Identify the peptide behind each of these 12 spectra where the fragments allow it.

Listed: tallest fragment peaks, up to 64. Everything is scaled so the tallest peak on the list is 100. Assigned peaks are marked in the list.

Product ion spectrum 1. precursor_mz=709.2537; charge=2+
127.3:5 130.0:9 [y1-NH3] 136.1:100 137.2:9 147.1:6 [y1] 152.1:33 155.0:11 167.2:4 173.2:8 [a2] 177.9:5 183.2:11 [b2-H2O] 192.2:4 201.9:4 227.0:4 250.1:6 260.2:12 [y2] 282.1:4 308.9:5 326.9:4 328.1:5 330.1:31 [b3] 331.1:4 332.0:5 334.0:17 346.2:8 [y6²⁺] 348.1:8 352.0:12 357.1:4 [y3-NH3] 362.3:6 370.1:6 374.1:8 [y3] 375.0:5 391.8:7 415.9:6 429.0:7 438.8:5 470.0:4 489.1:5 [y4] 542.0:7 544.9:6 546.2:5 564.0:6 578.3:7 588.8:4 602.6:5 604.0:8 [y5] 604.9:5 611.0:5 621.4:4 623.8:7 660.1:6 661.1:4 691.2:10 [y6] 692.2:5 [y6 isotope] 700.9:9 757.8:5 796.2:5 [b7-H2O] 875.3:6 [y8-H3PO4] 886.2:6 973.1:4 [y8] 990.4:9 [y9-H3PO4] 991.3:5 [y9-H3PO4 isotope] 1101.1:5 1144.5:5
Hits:
1) EAEDS[Phospho]DSDDNIK (leaning)
2) EAEDSDS[Phospho]DDNIK (doubtful)

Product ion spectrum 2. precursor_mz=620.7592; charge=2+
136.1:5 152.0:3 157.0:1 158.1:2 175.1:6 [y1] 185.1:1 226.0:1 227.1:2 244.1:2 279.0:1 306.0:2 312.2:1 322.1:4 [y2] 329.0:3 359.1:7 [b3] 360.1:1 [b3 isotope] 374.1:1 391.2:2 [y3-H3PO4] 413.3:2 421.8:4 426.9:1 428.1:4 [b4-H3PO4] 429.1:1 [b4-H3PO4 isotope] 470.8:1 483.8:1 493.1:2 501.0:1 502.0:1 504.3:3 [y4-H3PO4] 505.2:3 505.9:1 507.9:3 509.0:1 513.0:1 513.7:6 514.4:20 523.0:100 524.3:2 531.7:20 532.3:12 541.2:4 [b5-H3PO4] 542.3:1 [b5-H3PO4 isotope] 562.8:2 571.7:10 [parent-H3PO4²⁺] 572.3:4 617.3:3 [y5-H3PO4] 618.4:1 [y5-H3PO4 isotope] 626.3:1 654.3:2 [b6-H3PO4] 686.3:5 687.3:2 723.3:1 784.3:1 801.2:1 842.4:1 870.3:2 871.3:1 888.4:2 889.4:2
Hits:
1) RSDS[Phospho]LLS[Phospho]FR (confident)

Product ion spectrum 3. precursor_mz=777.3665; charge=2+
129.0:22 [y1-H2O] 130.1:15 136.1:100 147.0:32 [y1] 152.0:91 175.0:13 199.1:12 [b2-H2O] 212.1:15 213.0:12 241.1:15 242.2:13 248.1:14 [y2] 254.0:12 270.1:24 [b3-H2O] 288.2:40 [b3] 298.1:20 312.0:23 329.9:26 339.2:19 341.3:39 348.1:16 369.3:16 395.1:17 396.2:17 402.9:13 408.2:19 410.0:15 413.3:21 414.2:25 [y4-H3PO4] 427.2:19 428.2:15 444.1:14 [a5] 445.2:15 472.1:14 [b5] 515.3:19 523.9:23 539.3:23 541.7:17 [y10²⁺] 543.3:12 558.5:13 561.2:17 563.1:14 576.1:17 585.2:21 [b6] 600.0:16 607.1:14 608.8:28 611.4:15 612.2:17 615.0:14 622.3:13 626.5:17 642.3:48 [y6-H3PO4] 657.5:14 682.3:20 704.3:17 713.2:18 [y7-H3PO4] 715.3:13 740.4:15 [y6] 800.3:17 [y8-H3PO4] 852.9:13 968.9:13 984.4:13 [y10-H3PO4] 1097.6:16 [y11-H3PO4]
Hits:
1) ESAALLASAPMS[Phospho]PTK (fairly confident)
2) ESAALLASAPMSPT[Phospho]K (doubtful)

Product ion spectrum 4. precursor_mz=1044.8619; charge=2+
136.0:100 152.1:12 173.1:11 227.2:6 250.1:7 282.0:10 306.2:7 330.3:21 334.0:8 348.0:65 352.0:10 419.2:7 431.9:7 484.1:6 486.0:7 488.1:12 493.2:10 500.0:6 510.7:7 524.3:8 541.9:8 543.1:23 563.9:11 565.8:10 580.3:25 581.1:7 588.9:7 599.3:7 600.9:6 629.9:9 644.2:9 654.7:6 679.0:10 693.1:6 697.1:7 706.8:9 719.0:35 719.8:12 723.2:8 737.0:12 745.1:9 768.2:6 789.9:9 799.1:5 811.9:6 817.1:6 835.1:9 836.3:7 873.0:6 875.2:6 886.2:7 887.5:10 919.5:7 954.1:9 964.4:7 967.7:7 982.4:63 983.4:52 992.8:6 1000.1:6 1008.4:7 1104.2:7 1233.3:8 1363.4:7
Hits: unidentified

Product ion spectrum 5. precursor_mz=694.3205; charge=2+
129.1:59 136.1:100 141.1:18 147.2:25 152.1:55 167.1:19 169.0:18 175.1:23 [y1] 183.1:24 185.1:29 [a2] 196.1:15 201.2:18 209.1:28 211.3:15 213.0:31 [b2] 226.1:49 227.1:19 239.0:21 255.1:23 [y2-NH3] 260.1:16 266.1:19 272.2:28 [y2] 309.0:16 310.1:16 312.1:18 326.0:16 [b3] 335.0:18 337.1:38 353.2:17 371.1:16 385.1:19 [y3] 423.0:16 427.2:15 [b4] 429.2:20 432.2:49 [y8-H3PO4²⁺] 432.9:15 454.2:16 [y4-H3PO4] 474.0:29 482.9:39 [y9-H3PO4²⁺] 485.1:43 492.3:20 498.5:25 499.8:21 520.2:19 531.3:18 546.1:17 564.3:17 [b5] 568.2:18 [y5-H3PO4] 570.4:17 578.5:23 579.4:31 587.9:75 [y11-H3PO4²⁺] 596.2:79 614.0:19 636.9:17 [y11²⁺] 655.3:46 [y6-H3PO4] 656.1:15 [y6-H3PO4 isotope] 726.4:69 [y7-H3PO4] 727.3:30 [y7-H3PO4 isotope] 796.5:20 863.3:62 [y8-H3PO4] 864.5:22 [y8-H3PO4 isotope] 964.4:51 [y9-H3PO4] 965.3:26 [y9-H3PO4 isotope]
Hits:
1) DPLTHASNS[Phospho]LPR (leaning)
2) DPLTHAS[Phospho]NSLPR (doubtful)

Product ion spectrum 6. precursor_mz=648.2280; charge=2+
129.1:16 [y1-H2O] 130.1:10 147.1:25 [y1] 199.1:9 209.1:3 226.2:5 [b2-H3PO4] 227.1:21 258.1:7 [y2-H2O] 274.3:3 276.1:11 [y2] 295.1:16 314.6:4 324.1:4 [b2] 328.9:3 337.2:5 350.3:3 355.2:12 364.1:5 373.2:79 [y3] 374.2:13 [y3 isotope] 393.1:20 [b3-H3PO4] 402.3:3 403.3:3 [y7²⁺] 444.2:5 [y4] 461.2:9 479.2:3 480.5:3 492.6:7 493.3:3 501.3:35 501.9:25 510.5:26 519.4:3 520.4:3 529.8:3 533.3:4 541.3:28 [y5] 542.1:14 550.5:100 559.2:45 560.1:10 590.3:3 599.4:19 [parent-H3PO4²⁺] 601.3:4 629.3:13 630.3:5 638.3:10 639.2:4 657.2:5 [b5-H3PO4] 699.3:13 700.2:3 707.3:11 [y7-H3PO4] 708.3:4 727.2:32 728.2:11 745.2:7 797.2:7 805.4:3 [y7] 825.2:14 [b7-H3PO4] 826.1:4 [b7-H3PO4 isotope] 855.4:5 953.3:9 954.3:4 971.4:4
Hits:
1) S[Phospho]RS[Phospho]PS[Phospho]PAPEK (confident)

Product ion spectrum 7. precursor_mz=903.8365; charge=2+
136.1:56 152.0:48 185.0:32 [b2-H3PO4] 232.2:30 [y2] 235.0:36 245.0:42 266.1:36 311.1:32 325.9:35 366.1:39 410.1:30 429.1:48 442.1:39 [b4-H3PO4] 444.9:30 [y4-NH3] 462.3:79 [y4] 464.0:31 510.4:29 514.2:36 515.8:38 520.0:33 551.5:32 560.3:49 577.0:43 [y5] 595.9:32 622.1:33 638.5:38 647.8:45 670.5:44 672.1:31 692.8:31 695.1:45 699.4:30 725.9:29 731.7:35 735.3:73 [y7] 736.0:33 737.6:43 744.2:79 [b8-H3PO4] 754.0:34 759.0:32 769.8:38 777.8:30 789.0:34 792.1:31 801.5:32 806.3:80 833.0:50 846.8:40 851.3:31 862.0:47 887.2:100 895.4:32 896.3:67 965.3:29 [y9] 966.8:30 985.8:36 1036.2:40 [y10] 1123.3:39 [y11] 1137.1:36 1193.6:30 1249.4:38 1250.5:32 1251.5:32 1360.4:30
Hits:
1) T[Phospho]TQEGSSADDTGDTEGR (tentative)
2) TT[Phospho]QEGSSADDTGDTEGR (doubtful)
3) TTQEGS[Phospho]SADDTGDTEGR (doubtful)
4) TTQEGSS[Phospho]ADDTGDTEGR (doubtful)

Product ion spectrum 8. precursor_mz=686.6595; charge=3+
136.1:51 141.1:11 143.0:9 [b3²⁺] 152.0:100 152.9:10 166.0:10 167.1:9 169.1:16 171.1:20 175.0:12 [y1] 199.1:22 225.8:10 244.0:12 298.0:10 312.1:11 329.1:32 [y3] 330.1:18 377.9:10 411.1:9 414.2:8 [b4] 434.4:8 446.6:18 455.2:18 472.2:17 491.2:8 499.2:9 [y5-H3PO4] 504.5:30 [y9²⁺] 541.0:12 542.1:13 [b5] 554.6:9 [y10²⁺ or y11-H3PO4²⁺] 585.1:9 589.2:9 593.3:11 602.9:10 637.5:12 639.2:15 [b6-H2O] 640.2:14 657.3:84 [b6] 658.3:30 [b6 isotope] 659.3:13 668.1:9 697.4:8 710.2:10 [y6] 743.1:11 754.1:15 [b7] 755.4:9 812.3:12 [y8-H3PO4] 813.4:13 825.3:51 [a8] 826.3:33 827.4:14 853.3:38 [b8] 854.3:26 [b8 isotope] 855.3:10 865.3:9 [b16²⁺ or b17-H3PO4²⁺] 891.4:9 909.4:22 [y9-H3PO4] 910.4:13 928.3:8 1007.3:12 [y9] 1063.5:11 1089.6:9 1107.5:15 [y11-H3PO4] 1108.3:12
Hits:
1) RAGEQDPVPTPAELTS[Phospho]PGR (fairly confident)
2) RAGEQDPVPTPAELT[Phospho]SPGR (doubtful)

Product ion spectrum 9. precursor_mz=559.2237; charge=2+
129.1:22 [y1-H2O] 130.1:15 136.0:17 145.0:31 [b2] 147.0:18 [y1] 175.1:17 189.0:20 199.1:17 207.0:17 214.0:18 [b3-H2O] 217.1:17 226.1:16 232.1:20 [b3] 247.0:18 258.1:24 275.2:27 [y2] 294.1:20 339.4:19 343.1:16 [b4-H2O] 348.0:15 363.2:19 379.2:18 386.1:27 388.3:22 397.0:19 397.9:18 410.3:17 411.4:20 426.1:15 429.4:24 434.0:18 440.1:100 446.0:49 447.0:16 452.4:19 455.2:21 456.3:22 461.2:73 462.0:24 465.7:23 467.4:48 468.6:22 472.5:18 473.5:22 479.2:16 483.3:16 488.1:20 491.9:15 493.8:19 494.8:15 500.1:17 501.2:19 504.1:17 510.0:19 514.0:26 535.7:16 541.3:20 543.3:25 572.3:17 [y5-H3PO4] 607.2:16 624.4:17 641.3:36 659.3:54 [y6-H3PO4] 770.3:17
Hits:
1) SGSESS[Phospho]VEQK (fairly confident)
2) SGSES[Phospho]SVEQK (doubtful)

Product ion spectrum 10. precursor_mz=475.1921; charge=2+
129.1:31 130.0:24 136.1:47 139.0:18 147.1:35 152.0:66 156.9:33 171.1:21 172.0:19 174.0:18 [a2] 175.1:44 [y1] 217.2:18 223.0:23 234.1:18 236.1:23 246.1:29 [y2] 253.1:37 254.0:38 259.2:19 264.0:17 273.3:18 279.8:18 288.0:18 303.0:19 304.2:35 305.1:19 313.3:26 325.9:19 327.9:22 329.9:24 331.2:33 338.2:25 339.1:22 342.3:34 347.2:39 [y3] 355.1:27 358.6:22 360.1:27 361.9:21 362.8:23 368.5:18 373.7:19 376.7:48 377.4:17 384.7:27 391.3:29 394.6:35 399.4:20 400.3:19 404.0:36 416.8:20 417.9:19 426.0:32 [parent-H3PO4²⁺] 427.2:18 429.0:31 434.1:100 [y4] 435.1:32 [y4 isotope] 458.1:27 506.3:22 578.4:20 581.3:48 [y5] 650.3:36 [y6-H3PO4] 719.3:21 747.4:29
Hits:
1) NSS[Phospho]FSTAR (tentative)
2) NS[Phospho]SFSTAR (tentative)

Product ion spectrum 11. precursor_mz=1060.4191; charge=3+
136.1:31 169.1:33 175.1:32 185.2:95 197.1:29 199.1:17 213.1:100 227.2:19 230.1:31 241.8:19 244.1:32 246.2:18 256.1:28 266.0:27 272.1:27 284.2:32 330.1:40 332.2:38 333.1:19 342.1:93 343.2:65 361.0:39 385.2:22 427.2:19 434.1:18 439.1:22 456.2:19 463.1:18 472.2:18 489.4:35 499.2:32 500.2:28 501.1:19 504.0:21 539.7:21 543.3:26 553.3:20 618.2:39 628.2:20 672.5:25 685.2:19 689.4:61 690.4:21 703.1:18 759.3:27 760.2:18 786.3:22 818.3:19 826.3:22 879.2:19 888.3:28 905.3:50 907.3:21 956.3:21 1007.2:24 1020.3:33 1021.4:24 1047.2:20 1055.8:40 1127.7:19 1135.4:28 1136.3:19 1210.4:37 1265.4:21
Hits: no confident match

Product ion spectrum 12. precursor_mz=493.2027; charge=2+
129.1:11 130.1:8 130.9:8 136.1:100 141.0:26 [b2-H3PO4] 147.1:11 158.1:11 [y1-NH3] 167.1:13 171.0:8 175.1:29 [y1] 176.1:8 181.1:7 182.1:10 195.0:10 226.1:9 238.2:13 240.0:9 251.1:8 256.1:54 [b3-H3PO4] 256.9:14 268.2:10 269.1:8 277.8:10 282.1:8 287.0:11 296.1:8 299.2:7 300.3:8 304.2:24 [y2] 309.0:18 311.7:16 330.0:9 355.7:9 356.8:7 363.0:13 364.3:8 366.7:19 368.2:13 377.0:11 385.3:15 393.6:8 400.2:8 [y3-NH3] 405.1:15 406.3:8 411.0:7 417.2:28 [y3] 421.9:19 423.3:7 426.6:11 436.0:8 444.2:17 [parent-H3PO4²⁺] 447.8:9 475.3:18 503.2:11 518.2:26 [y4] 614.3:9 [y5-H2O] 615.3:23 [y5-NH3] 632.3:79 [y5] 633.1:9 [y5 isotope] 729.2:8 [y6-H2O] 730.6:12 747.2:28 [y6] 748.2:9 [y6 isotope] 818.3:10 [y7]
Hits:
1) S[Phospho]ADNTLER (confident)

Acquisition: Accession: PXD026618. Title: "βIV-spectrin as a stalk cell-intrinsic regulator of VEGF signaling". Source species: Mus musculus. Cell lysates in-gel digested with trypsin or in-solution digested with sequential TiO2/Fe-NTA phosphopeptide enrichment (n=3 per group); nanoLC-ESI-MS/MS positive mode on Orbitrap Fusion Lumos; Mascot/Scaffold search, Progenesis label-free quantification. Note that the instrument was Orbitrap Fusion Lumos. Low-resolution MS/MS; allow 0.5 m/z on fragment masses.